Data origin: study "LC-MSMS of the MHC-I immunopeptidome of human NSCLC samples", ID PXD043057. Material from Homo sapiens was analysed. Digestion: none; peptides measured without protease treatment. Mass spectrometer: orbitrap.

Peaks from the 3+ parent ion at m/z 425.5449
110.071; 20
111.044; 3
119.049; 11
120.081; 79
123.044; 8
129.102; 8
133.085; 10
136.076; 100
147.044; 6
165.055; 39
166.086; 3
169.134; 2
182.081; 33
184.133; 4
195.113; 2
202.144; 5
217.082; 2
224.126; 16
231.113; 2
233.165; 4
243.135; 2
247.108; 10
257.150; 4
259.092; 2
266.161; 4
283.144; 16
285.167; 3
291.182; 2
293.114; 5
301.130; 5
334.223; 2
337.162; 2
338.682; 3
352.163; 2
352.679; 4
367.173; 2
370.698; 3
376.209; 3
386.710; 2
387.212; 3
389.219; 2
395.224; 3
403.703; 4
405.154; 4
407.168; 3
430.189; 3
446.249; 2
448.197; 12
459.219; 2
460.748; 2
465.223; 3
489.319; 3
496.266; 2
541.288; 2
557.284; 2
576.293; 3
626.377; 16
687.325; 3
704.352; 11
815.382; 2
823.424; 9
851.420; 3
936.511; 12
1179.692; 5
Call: FYHKQFLEY (confident)
PTMs: none | Elemental formula: C64H83N13O15 | Calculated mass: 1273.6132 Da | Error: -0.2 ppm | Backbone bonds with an ion: 5 of 8 | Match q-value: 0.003 | Stretches of unproven order: F1-H3, L7-E8
Marked peaks: [(110.071, "immonium H"), (120.081, "immonium F"), (136.076, "immonium Y"), (182.081, "y1"), (243.135, "int LE"), (266.161, "int HK"), (283.144, "a2"), (293.114, "y2-H2O"), (301.130, "int YH"), (352.679, "b5++"), (389.219, "int QFL"), (430.189, "b3-H2O"), (448.197, "b3"), (541.288, "int HKQF"), (557.284, "int YHKQ"), (576.293, "b4"), (687.325, "b5-NH3"), (704.352, "b5"), (823.424, "a6"), (851.420, "b6")]